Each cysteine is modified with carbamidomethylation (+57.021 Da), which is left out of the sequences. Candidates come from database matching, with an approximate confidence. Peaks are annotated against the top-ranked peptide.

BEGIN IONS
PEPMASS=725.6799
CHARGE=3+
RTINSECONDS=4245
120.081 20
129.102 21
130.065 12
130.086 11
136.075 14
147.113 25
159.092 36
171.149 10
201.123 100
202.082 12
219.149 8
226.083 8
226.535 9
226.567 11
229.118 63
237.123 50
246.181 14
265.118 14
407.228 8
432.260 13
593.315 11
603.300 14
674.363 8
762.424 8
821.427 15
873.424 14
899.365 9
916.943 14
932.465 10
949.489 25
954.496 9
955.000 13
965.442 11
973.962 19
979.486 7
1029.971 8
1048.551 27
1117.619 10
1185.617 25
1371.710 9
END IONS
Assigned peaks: y1 = 147.113 | y2 = 246.181 | y3 = 432.260 | y5 = 674.363 | y6 = 821.427 | y7 = 949.489 | y8 = 1048.551 | y9 = 1185.617 | y9++ = 593.315 | y14++ = 873.424 | y15++ = 916.943 | y16++ = 973.962 | b2 = 229.118 | y1-H2O = 129.102 | y1-NH3 = 130.086 | y7-NH3 = 932.465 | y17-NH3++ = 1029.971 | a2 = 201.123 | int. NS = 202.082 | imm(F) = 120.081 | imm(W) = 159.092
Interpretation: VENSGSETWHVQFNQWVK
Est. probability: 99%
Mods: none; Calculated monoisotopic mass: 2174.0181 Da; Mass error: -0.1 ppm; Bonds covered: 11 of 17; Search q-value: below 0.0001; Taxon: Fervidobacterium pennivorans; Neutral mass: 2174.018 Da; Stretches of unproven order: V1-E2, G5-W9, N14-Q15

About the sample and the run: Organism(s): Fervidobacterium pennivorans DSM 9078. The study asks which enzymes the thermophilic anaerobe Fervidobacterium pennivorans DSM 9078 uses to degrade chicken feather keratin. Cells were grown with feather or glucose as the sole carbon source, and both the cellular proteome and the exoproteome were analysed by label-free shotgun proteomics. Recorded for this sample: strain: DSM 9078; genome: CP003260. Protein digestion was performed with trypsin. MS used: Orbitrap Exploris 480.